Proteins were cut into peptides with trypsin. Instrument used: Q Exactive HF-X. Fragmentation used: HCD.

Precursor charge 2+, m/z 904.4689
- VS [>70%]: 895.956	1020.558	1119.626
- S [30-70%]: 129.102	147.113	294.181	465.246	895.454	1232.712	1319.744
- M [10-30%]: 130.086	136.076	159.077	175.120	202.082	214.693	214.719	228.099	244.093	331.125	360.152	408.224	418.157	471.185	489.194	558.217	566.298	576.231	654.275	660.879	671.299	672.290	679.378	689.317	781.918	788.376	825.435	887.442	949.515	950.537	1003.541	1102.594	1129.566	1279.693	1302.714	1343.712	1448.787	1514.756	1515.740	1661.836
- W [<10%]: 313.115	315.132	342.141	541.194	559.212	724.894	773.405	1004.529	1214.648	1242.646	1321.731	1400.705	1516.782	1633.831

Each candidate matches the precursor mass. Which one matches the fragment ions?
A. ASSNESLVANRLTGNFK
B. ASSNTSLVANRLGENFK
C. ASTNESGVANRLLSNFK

(A)

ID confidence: near certain
Marked peaks: y(1) (147.113), y(2) (294.181), y(3) (408.224), y(4) (465.246), y(5) (566.298), y(6) (679.378), y(8) (949.515), y(9) (1020.558), y(10) (1119.626), y(11) (1232.712), y(12) (1319.744), y(13) (1448.787), y(13)++ (724.894), y(14)++ (781.918), y(15)++ (825.435), b(2) (159.077), b(4) (360.152), b(5) (489.194), b(6) (576.231), b(7) (689.317), b(8) (788.376), b(11) (1129.566), b(12) (1242.646), b(14) (1400.705), b(15) (1514.756), b(16) (1661.836), y(1)-H2O (129.102), y(1)-NH3 (130.086), y(9)-NH3 (1003.541), y(10)-NH3 (1102.594), y(12)-NH3 (1302.714), y(14)-NH3++ (773.405), b(3)-H2O (228.099), b(4)-H2O (342.141), b(5)-H2O (471.185), b(6)-H2O (558.217), b(7)-H2O (671.299), b(7)-NH3 (672.290), a(12) (1214.648), a(16) (1633.831), precursor-NH3++ (895.956), int. SN (202.082), int. NE (244.093), int. SNE-H2O (313.115), int. SNE (331.125), int. SSNE (418.157)